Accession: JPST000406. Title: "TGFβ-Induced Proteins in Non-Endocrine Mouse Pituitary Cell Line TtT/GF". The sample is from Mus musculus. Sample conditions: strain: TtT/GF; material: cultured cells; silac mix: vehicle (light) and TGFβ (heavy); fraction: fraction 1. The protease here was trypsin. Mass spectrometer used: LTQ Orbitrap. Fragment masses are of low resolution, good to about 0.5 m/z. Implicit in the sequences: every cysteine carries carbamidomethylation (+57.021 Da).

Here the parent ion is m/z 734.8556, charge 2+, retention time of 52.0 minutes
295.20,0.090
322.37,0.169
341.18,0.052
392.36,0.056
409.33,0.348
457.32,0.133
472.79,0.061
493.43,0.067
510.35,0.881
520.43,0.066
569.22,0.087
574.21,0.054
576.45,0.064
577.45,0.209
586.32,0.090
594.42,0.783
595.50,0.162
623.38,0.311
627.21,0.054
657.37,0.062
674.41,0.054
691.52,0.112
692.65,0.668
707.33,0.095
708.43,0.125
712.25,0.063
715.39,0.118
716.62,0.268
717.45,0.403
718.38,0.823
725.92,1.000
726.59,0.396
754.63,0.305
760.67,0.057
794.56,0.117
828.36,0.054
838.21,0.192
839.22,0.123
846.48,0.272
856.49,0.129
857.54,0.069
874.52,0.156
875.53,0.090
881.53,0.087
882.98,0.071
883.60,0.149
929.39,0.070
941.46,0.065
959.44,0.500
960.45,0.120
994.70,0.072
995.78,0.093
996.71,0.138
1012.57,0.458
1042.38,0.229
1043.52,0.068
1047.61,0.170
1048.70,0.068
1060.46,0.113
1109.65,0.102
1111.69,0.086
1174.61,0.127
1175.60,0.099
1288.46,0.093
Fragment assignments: y2 at 295.20; y3 at 409.33; y4 at 510.35; y5 at 623.38; y6 at 754.63; y7 at 883.60; y8 at 1012.57; y9 at 1111.69; b4 at 457.32; b5 at 586.32; b6 at 715.39; b7 at 846.48; b8 at 959.44; b9 at 1060.46; b10 at 1174.61; y3-17 at 392.36; y4-17 at 493.43; y8-18 at 994.70; b3-17 at 341.18; b7-18 at 828.36; b8-18 at 941.46; parent-18^2 at 725.92; b8 13C at 960.45; b10 13C at 1175.60
Assignment: IDEVEEMLTNNR(+6)
Est. probability: 99%
Modifications: a heavy SILAC label on R12
Calculated monoisotopic mass: 1467.6971 Da
Precursor error: -0.3 ppm
Share of listed intensity explained: 45%
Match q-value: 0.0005
From protein: NADH dehydrogenase [ubiquinone] iron-sulfur protein 2, mitochondrial (Ndufs2, Q91WD5)
Species: Mus musculus
Measured neutral mass: 1467.697 Da
Order taken from the database: I1-E3, N11-R12